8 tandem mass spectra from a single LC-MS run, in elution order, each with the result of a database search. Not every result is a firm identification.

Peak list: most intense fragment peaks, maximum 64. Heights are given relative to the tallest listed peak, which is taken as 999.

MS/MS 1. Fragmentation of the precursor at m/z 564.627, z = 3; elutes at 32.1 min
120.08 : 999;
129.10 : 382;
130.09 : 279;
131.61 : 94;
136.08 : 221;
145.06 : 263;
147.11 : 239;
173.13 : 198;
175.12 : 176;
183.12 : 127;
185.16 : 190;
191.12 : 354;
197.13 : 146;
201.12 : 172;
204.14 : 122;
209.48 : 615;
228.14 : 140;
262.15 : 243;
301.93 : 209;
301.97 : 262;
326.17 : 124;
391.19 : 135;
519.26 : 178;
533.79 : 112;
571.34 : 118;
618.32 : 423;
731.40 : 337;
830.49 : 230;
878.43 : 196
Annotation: [(175.12, "y1"), (262.15, "y2"), (391.19, "y3"), (519.26, "y4"), (618.32, "y5"), (731.40, "y6"), (145.06, "b2")]
Match: SGASSEQITVIVQESR selected as M+1 (confidence 0.90)
Observed mass: 1690.859 Da (M+1 peak)

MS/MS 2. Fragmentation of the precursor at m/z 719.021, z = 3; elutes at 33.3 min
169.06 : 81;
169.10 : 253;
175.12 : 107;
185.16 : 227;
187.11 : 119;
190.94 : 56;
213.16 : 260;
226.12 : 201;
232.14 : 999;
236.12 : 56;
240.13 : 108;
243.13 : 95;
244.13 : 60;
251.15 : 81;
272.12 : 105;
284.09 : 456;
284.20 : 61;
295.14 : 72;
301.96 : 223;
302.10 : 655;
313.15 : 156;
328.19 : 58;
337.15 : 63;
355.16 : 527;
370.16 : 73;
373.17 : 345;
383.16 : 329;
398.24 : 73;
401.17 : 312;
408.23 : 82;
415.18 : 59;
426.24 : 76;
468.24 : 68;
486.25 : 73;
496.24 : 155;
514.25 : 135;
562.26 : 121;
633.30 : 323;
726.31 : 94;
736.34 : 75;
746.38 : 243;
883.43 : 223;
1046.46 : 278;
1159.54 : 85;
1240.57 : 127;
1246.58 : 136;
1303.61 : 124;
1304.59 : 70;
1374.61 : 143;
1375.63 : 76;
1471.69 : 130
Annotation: [(175.12, "y1"), (232.14, "y2"), (562.26, "y5"), (633.30, "y6"), (746.38, "y7"), (883.43, "y8"), (1046.46, "y9"), (1159.54, "y10"), (1246.58, "y11"), (1303.61, "y12"), (1471.69, "y14"), (736.34, "y14²⁺"), (302.10, "b3"), (401.17, "b4"), (514.25, "b5"), (169.06, "b2-H2O"), (284.09, "b3-H2O"), (383.16, "b4-H2O"), (496.24, "b5-H2O"), (373.17, "a4"), (486.25, "a5"), (169.10, "internal-AP"), (185.16, "internal-VI-CO"), (213.16, "internal-VI"), (226.12, "internal-PAG"), (240.13, "internal-APA"), (251.15, "internal-HL"), (272.12, "internal-GDV"), (284.20, "internal-IVA"), (313.15, "internal-PAGS"), (328.19, "internal-DVI"), (426.24, "internal-PAGSI")]
Match: EGDVIVAPAGSIM[Dioxidation]HLANTDGR (confidence 0.90)
Observed mass: 2154.041 Da

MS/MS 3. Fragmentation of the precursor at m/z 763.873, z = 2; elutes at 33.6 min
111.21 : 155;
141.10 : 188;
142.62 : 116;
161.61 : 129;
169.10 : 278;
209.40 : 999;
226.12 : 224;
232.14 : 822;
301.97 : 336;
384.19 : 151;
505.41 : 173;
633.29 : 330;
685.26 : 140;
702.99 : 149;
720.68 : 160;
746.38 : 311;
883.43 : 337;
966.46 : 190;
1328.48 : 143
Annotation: [(232.14, "y2"), (633.29, "y6"), (746.38, "y7"), (883.43, "y8"), (169.10, "b2"), (384.19, "b5"), (141.10, "a2"), (226.12, "internal-PAG")]
Match: APAGSIM[Oxidation]HLANTDGR (confidence 0.90)
Observed mass: 1525.731 Da

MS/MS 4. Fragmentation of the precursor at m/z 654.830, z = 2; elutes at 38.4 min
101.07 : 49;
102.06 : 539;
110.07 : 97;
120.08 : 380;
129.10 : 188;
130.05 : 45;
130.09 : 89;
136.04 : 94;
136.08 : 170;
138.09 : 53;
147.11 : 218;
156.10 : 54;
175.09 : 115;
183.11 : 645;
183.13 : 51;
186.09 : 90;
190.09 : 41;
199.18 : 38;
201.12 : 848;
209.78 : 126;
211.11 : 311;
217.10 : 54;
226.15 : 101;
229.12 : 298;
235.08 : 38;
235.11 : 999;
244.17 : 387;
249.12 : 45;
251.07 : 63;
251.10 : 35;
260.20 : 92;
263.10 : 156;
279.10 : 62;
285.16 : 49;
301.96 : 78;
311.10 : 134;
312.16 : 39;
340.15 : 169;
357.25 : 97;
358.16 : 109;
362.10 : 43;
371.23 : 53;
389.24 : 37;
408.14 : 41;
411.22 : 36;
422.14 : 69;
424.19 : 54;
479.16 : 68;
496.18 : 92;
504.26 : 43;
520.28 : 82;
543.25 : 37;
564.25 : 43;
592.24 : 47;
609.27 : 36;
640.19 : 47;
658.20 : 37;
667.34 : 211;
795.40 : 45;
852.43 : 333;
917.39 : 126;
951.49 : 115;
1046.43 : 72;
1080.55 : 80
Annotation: [(147.11, "y1"), (244.17, "y2"), (357.25, "y3"), (520.28, "y4"), (667.34, "y5"), (795.40, "y6"), (852.43, "y7"), (951.49, "y8"), (1080.55, "y9"), (229.12, "b2"), (358.16, "b3"), (129.10, "y1-H2O"), (130.09, "y1-NH3"), (226.15, "y2-H2O"), (211.11, "b2-H2O"), (340.15, "b3-H2O"), (102.06, "a1"), (201.12, "a2"), (186.09, "internal-GQ"), (285.16, "internal-VGQ"), (311.10, "internal-FM[Dioxidation]"), (424.19, "internal-FM[Dioxidation]L"), (496.18, "internal-GQFM[Dioxidation]"), (101.07, "immonium Q"), (120.08, "immonium F")]
Match: EVEVGQFM[Dioxidation]LPK (confidence 0.90)
Observed mass: 1307.645 Da

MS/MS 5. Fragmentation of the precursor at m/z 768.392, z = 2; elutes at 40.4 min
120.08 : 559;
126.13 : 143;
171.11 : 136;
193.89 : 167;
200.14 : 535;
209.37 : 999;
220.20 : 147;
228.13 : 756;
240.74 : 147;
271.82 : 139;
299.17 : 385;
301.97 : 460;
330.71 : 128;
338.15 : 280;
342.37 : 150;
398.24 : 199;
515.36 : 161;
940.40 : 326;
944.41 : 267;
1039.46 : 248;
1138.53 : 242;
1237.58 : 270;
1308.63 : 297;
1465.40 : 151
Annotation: [(338.15, "y2"), (940.40, "y8"), (1039.46, "y9"), (1138.53, "y10"), (1308.63, "y12"), (228.13, "b2"), (299.17, "b3"), (398.24, "b4"), (200.14, "a2"), (171.11, "internal-AV")]
Match: NIAVVVGTITDDM[Dioxidation]R (confidence 0.40)
Observed mass: 1534.769 Da

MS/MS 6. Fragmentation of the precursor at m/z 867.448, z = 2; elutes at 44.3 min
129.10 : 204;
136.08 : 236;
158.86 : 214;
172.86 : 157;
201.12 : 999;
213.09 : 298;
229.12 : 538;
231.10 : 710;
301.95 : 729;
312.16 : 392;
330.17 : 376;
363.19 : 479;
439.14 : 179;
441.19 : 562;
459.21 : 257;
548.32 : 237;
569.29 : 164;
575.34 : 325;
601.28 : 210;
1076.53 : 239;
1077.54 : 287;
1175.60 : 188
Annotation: [(363.19, "y3"), (575.34, "y5"), (229.12, "b2"), (330.17, "b3"), (459.21, "b4"), (129.10, "y1-H2O"), (312.16, "b3-H2O"), (441.19, "b4-H2O"), (201.12, "a2"), (213.09, "internal-TE-H2O"), (231.10, "internal-TE")]
Match: DITEVVDTEGVVISEK selected as M+1 (confidence 0.90)
Observed mass: 1732.881 Da (M+1 peak)

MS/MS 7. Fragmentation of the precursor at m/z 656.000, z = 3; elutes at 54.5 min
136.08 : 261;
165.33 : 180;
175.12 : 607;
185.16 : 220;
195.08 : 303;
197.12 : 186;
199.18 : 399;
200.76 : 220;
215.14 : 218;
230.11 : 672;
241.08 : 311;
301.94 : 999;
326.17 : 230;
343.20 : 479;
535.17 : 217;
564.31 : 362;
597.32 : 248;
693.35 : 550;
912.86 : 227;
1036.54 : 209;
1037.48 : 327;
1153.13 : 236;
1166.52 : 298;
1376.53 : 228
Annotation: [(175.12, "y1"), (564.31, "y4"), (693.35, "y5"), (1037.48, "y8"), (1166.52, "y9"), (230.11, "b2"), (343.20, "b3"), (326.17, "b3-NH3"), (215.14, "internal-TI")]
Match: TQLIETIEESQEELFR selected as M+1 (confidence 0.90)
Observed mass: 1964.978 Da (M+1 peak)

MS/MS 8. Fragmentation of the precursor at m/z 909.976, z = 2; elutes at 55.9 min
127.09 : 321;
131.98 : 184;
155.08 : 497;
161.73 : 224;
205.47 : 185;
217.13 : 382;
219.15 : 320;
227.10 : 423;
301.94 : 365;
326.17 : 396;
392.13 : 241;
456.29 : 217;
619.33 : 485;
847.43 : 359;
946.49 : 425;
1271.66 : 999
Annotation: [(456.29, "y4"), (619.33, "y5"), (847.43, "y7"), (946.49, "y8"), (1271.66, "y11"), (219.15, "a2"), (227.10, "internal-PE")]
Match: FVGPFPEVVLDM[Dioxidation]PALR (confidence 0.40)
Observed mass: 1817.937 Da

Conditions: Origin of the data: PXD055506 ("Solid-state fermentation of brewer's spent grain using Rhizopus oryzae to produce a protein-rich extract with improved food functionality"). Species listed for the study: Hordeum vulgare and Rhizopus arrhizus. Brewer's spent grain, a brewing side stream, was fermented in solid state with the edible fungus Rhizopus oryzae to make a protein-rich extract for food use. Proteomics characterised the protein composition of raw and fermented spent grain and of protein extracts made from fermented and non-fermented grain, including different fermentation times. Proteins extracted in iST PreOmics Lyse buffer with focused ultrasonication, digested with the iST PreOmics kit; LC-MS/MS on a Q Exactive HF. Sample details: treatment: solid-state fermentation with Rhizopus oryzae. Protein cleavage by trypsin. Acquisition details: instrument Q Exactive HF, fragmentation HCD.